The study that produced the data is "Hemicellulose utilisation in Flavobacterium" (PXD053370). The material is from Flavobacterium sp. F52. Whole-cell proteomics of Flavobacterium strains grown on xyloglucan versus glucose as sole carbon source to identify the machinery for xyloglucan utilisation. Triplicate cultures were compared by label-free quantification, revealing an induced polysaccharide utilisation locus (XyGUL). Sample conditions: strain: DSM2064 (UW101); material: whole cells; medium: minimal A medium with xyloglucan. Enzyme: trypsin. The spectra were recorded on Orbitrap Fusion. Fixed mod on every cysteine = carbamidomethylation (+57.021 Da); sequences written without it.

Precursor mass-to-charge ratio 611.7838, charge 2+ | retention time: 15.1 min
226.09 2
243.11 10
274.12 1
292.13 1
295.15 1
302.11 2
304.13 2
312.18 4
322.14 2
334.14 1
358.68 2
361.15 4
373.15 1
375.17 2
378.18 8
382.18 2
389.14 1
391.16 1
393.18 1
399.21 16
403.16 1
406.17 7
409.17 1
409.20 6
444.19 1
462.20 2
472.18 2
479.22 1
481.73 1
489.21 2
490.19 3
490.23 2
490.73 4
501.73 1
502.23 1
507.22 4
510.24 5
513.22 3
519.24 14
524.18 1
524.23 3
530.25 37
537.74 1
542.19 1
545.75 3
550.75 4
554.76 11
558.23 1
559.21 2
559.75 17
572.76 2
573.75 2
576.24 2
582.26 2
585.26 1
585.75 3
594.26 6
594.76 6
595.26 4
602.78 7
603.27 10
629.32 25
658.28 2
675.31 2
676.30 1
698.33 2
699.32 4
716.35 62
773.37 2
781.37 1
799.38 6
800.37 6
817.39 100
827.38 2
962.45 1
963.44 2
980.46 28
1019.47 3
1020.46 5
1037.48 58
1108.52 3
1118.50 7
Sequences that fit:
1. NAGYTSVMSHR | 0.99
Molecular formula: C50H79N17O17S | Intensity explained: 84% | Bonds covered: 9 of 10 | Neutral mass: 1221.553 Da
Fragment ions: 243.11 b3 | 292.13 internal AGY | 295.15 y2-17 | 304.13 internal GYT-18 | 312.18 y2 | 322.14 internal GYT | 358.68 y6^2+ | 378.18 a4 | 382.18 y3-17 | 389.14 b4-17 | 393.18 internal AGYT | 399.21 y3 | 406.17 b4 | 409.17 internal GYTS | 409.20 y7^2+ | 479.22 a5 | 481.73 y8-18^2+ | 489.21 b5-18 | 490.19 b5-17 | 490.73 y8^2+ | 507.22 b5 | 510.24 y9-18^2+ | 513.22 y4-17 | 519.24 y9^2+ | 530.25 y4 | 545.75 y10-18^2+ | 554.76 y10^2+ | 576.24 b6-18 | 602.78 precursor-18^2+ | 603.27 precursor-17^2+ | 629.32 y5 | 675.31 b7-18 | 698.33 y6-18 | 699.32 y6-17 | 716.35 y6 | 799.38 y7-18 | 800.37 y7-17 | 817.39 y7 | 962.45 y8-18 | 963.44 y8-17 | 980.46 y8 | 1019.47 y9-18 | 1020.46 y9-17 | 1037.48 y9 | 1108.52 y10